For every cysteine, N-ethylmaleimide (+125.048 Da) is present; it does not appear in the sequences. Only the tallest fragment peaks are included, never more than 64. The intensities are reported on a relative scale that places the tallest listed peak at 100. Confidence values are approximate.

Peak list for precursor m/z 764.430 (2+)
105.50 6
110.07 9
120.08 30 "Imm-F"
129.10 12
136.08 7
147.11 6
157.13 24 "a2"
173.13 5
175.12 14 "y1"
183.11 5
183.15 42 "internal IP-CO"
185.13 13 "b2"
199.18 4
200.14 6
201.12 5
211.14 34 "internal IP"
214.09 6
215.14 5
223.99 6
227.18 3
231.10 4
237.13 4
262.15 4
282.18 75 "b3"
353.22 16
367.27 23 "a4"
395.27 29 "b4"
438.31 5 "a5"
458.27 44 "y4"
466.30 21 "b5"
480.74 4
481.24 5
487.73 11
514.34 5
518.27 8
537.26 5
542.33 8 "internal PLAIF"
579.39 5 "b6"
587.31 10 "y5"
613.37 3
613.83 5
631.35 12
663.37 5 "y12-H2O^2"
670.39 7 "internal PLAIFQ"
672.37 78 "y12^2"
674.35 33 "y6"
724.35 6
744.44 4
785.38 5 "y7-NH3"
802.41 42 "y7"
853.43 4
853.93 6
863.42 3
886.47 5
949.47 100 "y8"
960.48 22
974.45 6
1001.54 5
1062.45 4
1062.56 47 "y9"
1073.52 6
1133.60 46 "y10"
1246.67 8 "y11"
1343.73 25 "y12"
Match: AIPLAIFQSEPSVR - secure
Formula: C70H114N18O20
Calculated mass: 1526.8457 Da
Share of listed intensity explained: 76%
Bond coverage: 10 of 13
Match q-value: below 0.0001
Measured neutral mass: 1526.845 Da

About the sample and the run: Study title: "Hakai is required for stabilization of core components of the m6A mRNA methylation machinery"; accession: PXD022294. Sample source (organism): Drosophila melanogaster. Sample details: strain: S2R+; material: cells; genotype: control knockdown (lacZ dsRNA). Protease used: trypsin. Instrument used: Q Exactive Plus. Fragmentation used: HCD.